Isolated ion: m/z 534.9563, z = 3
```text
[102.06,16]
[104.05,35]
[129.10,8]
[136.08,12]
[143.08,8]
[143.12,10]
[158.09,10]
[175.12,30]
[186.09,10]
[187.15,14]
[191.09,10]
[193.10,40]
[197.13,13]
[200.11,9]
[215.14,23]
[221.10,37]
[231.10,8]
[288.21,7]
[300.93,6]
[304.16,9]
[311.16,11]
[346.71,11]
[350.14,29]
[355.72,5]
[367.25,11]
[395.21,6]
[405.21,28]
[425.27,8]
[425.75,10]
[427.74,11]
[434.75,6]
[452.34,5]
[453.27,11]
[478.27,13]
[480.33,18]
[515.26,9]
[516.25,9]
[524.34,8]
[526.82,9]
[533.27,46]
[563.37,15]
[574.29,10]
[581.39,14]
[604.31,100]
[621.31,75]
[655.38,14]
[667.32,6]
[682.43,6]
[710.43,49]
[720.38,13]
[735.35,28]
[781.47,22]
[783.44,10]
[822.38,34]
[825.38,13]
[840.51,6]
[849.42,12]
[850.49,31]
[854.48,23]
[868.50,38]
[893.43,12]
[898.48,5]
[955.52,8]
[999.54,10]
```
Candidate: RPIITEASMAQTER (prob. 0.99)
Modified residues: none | Theoretical neutral mass: 1601.8195 Da | Error: +17.2 ppm | Share of listed intensity explained: 57% | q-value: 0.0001
Fragment ions: 175.12 y1 | 304.16 y2 | 405.21 y3 | 533.27 y4 | 604.31 y5 | 735.35 y6 | 822.38 y7 | 893.43 y8 | 367.25 b3 | 480.33 b4 | 581.39 b5 | 710.43 b6 | 355.72 b6^2+ | 781.47 b7 | 868.50 b8 | 434.75 b8^2+ | 999.54 b9 | 158.09 y1-NH3 | 515.26 y4-H2O | 516.25 y4-NH3 | 563.37 b5-H2O | 346.71 b6-H2O^2+ | 850.49 b8-H2O | 425.75 b8-H2O^2+ | 452.34 a4 | 682.43 a6 | 840.51 a8 | 200.11 AQ internal | 231.10 TE internal | 102.06 immonium E | 104.05 immonium M
Apparently also in the isolation window: ITAQMVHIR, 2+, precursor 534.81. Ions: 215.14 b2 | 288.21 y2 | 425.27 y3 | 524.34 y4 | 655.38 y5 | 783.44 y6 | 854.48 y7 | 955.52 y8

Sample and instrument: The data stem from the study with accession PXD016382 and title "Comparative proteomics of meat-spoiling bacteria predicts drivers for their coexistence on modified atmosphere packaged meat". Conditions of this sample: material: bacterial cells; medium: meat simulation medium; time: exponential growth phase. Proteolysis was carried out with trypsin. How were the spectra acquired? On Q Exactive HF-X, using HCD.